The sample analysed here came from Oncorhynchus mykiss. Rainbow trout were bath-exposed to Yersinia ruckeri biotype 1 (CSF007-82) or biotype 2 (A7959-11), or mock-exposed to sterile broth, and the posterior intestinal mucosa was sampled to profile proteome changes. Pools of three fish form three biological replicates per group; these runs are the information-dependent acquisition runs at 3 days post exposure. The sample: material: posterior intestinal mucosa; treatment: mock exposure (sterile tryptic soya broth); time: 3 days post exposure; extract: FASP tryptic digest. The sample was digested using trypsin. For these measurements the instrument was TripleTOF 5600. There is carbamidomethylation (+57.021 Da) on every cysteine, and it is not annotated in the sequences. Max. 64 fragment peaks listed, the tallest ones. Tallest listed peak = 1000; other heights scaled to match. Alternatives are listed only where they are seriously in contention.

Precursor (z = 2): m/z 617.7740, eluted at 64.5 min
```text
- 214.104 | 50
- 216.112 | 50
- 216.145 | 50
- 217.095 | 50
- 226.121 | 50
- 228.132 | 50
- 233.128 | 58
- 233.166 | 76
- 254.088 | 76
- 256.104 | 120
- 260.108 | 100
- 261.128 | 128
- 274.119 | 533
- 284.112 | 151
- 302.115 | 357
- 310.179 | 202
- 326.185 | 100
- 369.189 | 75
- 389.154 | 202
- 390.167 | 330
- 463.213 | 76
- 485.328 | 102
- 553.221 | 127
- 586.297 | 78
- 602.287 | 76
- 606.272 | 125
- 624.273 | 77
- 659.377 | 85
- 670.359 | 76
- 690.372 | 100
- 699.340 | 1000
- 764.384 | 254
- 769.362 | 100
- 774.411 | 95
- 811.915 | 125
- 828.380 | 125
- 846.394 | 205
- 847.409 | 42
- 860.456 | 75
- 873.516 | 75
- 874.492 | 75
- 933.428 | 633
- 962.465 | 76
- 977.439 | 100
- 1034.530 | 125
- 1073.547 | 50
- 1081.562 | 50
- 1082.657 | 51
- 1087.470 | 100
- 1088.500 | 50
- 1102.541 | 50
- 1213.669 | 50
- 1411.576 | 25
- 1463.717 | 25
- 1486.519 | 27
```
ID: DWSFPYEYK
Confidence: 99%
PTMs: none | Elemental formula: C61H75N11O17 | Calculated monoisotopic mass: 1233.5342 Da | Mass error: -0.6 ppm | Bond coverage: 5 of 8 | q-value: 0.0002 | Residues whose order the peaks leave open: D1-W2, Y6-E7, Y8-K9
Assigned peaks:
m/z 699.340: y5
m/z 933.428: y7
m/z 274.119: a2
m/z 302.115: b2
m/z 390.167: internal-PYE
m/z 846.394: y6
m/z 310.179: y2
m/z 389.154: b3
m/z 602.287: y4